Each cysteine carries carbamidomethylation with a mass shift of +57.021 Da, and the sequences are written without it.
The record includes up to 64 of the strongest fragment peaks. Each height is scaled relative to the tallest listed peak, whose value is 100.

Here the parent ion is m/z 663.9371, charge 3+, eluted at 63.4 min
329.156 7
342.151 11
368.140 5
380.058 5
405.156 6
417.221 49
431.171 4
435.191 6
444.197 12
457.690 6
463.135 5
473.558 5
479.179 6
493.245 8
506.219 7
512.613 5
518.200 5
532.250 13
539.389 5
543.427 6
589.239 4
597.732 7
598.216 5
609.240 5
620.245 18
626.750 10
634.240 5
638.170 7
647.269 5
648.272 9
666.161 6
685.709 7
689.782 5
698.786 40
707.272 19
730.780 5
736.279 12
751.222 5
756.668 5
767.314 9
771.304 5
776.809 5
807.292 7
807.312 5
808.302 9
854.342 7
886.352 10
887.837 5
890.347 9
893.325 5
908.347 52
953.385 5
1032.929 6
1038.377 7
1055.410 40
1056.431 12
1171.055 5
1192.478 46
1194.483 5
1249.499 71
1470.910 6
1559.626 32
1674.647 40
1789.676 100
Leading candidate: SLDDYFGHFTCDDAGNR
P(correct): 99%
Mods: only the fixed ones; Chemical formula: C84H116N24O31S; Monoisotopic mass: 1988.7959 Da; Mass error: -3.2 ppm; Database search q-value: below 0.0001; Protein: Delta-like protein (LOC113045300, A0A6P6JNG3); Protein positions: 168-184; Observed mass: 1988.789 Da
Labelled peaks:
329.156 7 y(3)-NH3
342.151 11 none
368.140 5 none
380.058 5 none
405.156 6 none
417.221 49 y(4)
431.171 4 b(4)
435.191 6 none
444.197 12 none
457.690 6 none
463.135 5 none
473.558 5 none
479.179 6 none
493.245 8 none
506.219 7 none
512.613 5 none
518.200 5 none
532.250 13 y(5)
539.389 5 none
543.427 6 none
589.239 4 none
597.732 7 none
598.216 5 none
609.240 5 none
620.245 18 none
626.750 10 none
634.240 5 none
638.170 7 none
647.269 5 y(6)
648.272 9 none
666.161 6 none
685.709 7 none
689.782 5 y(12)-H2O 2+
698.786 40 y(12) 2+
707.272 19 none
730.780 5 none
736.279 12 none
751.222 5 none
756.668 5 none
767.314 9 none
771.304 5 y(13)-H2O 2+
776.809 5 none
807.292 7 none
807.312 5 y(7)
808.302 9 none
854.342 7 none
886.352 10 y(15)-H2O 2+
887.837 5 none
890.347 9 y(8)-H2O
893.325 5 none
908.347 52 y(8)
953.385 5 none
1032.929 6 none
1038.377 7 y(9)-NH3
1055.410 40 y(9)
1056.431 12 none
1171.055 5 none
1192.478 46 y(10)
1194.483 5 none
1249.499 71 y(11)
1470.910 6 none
1559.626 32 y(13)
1674.647 40 y(14)
1789.676 100 y(15)

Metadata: Proteins were subjected to digestion with trypsin. MS/MS acquired on timsTOF Pro.